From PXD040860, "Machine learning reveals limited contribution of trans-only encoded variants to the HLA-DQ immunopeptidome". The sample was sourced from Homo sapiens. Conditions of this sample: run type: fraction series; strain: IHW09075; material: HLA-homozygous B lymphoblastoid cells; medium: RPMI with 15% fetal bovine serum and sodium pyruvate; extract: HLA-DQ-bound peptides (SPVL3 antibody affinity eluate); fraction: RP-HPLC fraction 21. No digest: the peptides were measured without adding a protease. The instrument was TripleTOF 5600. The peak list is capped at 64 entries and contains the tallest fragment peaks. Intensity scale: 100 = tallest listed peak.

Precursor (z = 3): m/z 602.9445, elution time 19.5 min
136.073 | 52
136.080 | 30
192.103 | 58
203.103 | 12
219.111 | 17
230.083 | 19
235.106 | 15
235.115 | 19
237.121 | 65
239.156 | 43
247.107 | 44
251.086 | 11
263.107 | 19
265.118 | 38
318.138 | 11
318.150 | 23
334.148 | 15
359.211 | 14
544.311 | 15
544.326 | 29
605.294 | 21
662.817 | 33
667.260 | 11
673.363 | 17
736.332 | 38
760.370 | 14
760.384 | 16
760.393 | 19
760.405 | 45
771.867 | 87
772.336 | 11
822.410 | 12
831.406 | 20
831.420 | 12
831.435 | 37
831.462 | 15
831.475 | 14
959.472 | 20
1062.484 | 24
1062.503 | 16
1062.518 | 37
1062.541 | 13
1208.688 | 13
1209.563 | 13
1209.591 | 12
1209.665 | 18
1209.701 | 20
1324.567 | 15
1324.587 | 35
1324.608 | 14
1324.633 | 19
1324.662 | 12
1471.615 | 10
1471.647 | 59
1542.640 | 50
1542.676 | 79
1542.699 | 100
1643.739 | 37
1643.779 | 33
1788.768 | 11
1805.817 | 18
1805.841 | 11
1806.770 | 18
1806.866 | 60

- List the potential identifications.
  YTAFDFCQASEGKRPS 99%

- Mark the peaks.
  1542.699 = y14+ | 771.867 = y14++ | 237.121 = a2+ | 1471.647 = y13+ | 136.073 = imm(Y) | 247.107 = b2-H2O+ | 265.118 = b2+ | 736.332 = y13++ | 1643.739 = y15+ | 831.435 = y8+ | 1324.587 = y12+ | 662.817 = y12++ | 544.326 = y5+ | 318.150 = b3-H2O+ | 605.294 = y11++ | 959.472 = y9+ | 263.107 = int(FD) | 760.393 = y7+ | 673.363 = y6+ | 219.111 = int(AF) | 1062.503 = y10+ | 235.106 = int(FD-CO) | 359.211 = y3+ | 1209.563 = y11+ | 203.103 = y2+ | 251.086 = int(FC)

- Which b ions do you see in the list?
  b2.